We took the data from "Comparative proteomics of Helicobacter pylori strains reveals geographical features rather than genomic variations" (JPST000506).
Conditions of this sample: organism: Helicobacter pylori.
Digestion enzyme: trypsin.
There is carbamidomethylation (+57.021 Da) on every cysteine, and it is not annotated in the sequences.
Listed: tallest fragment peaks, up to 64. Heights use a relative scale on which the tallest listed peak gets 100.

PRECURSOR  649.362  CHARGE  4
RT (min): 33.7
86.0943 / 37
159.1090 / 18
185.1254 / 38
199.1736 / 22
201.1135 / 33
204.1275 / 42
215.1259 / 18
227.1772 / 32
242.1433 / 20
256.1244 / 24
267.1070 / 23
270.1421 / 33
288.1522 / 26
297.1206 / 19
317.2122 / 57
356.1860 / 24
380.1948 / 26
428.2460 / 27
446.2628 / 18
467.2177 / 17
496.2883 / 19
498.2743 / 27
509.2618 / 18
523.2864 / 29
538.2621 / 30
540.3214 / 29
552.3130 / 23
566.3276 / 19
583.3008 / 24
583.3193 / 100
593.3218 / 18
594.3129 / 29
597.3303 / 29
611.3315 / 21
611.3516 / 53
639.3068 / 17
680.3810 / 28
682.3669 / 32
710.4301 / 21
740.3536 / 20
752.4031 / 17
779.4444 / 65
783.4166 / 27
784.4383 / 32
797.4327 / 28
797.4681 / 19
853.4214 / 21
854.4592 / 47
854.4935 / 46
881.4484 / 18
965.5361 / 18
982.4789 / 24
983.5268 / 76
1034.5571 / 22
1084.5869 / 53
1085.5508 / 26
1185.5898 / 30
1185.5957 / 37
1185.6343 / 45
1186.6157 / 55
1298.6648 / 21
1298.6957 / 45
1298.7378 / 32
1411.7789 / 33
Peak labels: nothing assigned
Proposed sequence: no confident match
Observed mass: 2593.419 Da